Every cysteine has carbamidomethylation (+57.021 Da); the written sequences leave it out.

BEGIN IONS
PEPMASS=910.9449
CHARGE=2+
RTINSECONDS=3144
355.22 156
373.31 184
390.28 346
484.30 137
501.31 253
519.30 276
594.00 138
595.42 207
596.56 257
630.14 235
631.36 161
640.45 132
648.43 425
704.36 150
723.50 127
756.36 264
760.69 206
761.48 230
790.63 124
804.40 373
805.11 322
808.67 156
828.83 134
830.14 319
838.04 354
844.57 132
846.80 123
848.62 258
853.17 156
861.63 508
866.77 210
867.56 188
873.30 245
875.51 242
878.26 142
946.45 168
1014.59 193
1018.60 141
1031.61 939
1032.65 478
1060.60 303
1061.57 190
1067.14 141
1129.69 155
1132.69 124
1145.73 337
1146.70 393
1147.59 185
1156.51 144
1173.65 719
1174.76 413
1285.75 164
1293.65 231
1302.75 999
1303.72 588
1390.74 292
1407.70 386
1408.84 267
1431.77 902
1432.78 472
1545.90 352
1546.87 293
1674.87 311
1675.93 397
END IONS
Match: VNSINFDRNIEENEK, probability 99%
Calculated monoisotopic mass: 1819.8701 Da | Precursor error: +2.8 ppm | Matched intensity: 71% | Bonds covered: 13 of 14 | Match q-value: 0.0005 | From protein: PB1 domain-containing protein (mhp683, Q5ZZM4) | Protein positions: 451-465 | Neutral mass: 1819.875 Da | Order taken from the database: S3-I4
Annotation: y3-NH3 = 373.31, y3 = 390.28, y4-H2O = 501.31, y4 = 519.30, y5 = 648.43, y11^2 = 704.36, y6 = 761.48, y13^2 = 804.40, b14^2 = 838.04, y14^2 = 861.63, y7 = 875.51, b8 = 946.45, y8-NH3 = 1014.59, y8 = 1031.61, y8 13C = 1032.65, b9 = 1060.60, b9 13C = 1061.57, y9-NH3 = 1129.69, y9 = 1146.70, y9 13C = 1147.59, b10 = 1173.65, b10 13C = 1174.76, b11-NH3 = 1285.75, y10 = 1293.65, b11 = 1302.75, b11 13C = 1303.72, y11-NH3 = 1390.74, y11 = 1407.70, y11 13C = 1408.84, b12 = 1431.77, b12 13C = 1432.78, b13 = 1545.90, b13 13C = 1546.87, b14 = 1674.87, b14 13C = 1675.93

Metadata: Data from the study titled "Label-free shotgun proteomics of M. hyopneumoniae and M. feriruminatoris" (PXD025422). Organisms in this study: Mesomycoplasma hyopneumoniae 232 and Mycoplasma feriruminatoris. Recorded for this sample: strain: 232; material: cells; medium: Hayflick medium without glucose with 0.5% sodium pyruvate; time: 48 h growth. Enzymatic digestion was performed using trypsin. Tandem mass spectra were obtained on LTQ Orbitrap Velos by means of CID fragmentation. Low-resolution MS/MS; allow 0.5 m/z on fragment masses.